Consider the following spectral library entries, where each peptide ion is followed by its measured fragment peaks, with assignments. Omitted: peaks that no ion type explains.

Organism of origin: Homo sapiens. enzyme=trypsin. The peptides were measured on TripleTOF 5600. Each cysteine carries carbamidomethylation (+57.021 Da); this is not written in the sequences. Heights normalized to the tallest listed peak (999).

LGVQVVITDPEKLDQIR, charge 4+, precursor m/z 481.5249
86.096 = 475 = imm L/I
228.134 = 193 = int(VQ)
386.741 = 154 = y6++
398.242 = 472 = b4+
416.267 = 192 = y3+
497.308 = 318 = b5+
499.782 = 999 = y8++
531.282 = 231 = y4+
557.305 = 193 = y9++
596.375 = 346 = b6+
607.826 = 578 = y10++
644.383 = 518 = y5+
664.369 = 470 = y11++
713.911 = 202 = y12++
901.503 = 500 = y7+
998.547 = 423 = y8+
1113.574 = 115 = y9+
How sure: firm

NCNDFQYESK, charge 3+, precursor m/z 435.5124
84.045 = 177 = imm E-H2O
101.072 = 150 = imm Q
120.080 = 779 = imm F
129.102 = 164 = y1-H2O+
136.075 = 225 = imm Y
147.112 = 95 = y1+
173.093 = 159 = y3-H2O++
216.135 = 94 = y2-H2O+
234.148 = 377 = y2+
263.632 = 136 = y4++
275.081 = 185 = b2+
345.178 = 241 = y3-H2O+
363.186 = 191 = y3+
487.128 = 239 = b4-NH3+
504.151 = 743 = b4+
526.260 = 831 = y4+
637.281 = 999 = y5-NH3+
651.212 = 191 = b5+
654.317 = 417 = y5+
779.272 = 98 = b6+
How sure: firm

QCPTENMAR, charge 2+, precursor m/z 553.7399
175.120 = 196 = y1+
271.082 = 163 = b2-H2O+
289.099 = 362 = b2+
409.695 = 464 = y7++
491.233 = 265 = y4+
544.744 = 591 = prec-H2O++
620.272 = 131 = y5+
704.303 = 99 = y6-NH3+
721.326 = 238 = y6+
801.369 = 131 = y7-NH3+
818.395 = 999 = y7+
How sure: firm